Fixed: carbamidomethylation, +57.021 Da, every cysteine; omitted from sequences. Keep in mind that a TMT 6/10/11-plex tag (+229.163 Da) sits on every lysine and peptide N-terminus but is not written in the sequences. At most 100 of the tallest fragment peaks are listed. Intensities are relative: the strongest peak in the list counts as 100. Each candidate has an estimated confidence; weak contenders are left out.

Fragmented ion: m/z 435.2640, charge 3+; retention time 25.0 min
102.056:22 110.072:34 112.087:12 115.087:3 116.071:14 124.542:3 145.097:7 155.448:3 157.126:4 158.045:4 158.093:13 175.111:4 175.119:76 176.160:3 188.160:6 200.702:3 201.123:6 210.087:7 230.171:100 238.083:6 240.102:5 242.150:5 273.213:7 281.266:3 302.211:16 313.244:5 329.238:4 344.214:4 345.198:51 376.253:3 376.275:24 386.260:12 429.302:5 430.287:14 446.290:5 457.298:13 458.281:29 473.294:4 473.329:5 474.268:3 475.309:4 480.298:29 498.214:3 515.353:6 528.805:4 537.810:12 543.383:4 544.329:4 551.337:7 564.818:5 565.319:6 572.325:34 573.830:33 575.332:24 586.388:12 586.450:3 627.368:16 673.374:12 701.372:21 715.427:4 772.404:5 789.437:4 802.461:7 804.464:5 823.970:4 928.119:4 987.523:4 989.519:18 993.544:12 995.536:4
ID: DLNEAKR
Conf.: confident, 98%
Monoisotopic mass: 1302.7661 Da
Precursor error: +3.1 ppm
Matched intensity: 54%
Species: Mus musculus
Observed mass: 1302.770 Da
Peak annotations: 102.056 (imm(E)) | 112.087 (imm(R-NH3)) | 158.093 (y1-NH3) | 175.119 (y1) | 230.171 (whole tag) | 302.211 (y3++) | 345.198 (b1) | 430.287 (a2) | 458.281 (b2) | 480.298 (y6++) | 515.353 (y2-NH3) | 544.329 (a3) | 572.325 (b3) | 586.388 (y3-NH3) | 673.374 (a4) | 701.372 (b4) | 715.427 (y4-NH3) | 772.404 (b5)

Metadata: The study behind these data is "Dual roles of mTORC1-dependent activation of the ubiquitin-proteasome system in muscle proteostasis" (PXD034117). Taxonomy: Mus musculus. Experimental condition: material: skeletal muscle. Proteins were digested with trypsin. The peptides were measured on Q Exactive HF.